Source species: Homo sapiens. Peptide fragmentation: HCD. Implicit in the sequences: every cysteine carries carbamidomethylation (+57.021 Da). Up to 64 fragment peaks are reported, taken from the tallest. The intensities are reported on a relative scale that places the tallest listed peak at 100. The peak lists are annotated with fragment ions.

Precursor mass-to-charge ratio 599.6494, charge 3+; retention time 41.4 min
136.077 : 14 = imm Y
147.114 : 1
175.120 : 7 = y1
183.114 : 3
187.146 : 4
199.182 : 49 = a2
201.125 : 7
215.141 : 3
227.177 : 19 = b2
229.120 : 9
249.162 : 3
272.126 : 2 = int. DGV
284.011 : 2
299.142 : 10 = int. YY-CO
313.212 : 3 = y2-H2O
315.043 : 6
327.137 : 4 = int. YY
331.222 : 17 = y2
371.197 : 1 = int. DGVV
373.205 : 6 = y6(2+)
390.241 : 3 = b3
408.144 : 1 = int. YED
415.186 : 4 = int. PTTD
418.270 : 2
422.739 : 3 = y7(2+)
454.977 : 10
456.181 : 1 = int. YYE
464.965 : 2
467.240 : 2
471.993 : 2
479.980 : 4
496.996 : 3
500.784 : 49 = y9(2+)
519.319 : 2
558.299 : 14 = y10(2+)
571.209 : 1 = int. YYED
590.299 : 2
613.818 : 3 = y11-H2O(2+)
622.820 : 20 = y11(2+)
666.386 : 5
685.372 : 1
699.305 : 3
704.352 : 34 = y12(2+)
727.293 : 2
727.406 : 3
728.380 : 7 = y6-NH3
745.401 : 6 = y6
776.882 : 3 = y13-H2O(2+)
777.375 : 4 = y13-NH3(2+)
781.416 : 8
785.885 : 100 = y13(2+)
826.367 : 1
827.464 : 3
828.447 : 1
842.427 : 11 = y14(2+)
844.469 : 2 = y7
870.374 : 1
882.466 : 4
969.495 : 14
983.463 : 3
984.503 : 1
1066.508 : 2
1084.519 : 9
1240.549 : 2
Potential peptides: {"IIYYEDGVVPTTDRR": 0.99}
Modified residues: none; Monoisotopic mass: 1795.9105 Da; Precursor error: +8.8 ppm; Share of listed intensity explained: 75%; Organism: Homo sapiens; Order not fixed by the main ion series: G7-V8, P10-D13